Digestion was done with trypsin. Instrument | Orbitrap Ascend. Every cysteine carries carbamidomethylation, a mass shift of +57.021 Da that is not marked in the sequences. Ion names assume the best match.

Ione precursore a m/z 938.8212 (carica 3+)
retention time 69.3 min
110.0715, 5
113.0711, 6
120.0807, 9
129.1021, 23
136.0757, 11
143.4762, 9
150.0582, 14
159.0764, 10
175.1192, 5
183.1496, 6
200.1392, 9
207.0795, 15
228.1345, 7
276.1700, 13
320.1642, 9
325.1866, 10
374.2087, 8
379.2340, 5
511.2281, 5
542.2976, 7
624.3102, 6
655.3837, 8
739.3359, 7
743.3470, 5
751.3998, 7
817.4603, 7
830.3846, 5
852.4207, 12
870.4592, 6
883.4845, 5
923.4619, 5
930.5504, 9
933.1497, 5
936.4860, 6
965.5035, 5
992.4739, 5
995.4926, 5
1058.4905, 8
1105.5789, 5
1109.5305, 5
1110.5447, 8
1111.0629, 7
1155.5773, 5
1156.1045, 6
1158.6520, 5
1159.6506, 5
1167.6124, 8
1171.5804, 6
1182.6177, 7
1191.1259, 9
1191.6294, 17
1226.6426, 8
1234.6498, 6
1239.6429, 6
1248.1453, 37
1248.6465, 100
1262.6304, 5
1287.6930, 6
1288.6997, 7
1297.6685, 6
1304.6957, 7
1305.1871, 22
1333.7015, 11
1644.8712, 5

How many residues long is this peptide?
Number of residues: 26.

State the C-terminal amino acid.
Methionine [M].

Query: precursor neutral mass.
It is 2813.442 Da, since (m/z − 1.00728) × 3 gives that value.

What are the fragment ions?
110.07  immonium H
120.08  immonium F
136.08  immonium Y
150.06  y1
207.08  y2
276.17  b2
320.16  y3
374.21  internal PLY
379.23  internal PAPL
542.30  internal PAPLY
655.38  internal PAPLYI
743.35  y7
751.40  b13^2
817.46  b7
830.38  y8
870.46  b16-NH3^2
930.55  b8
933.15  precursor-NH3^3
936.49  b17^2
1058.49  y10
1158.65  b10
1159.65  b10 iso1
1171.58  y11
1182.62  b22-NH3^2
1191.13  b22^2
1191.63  b22^2 iso1
1239.64  b23-NH3^2
1248.15  b23^2
1248.65  b23^2 iso1
1287.69  b11
1288.70  b11 iso1
1304.70  b24^2

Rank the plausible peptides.
FKPAPLYILDEVDAALDLSHTANIGM, probability 99%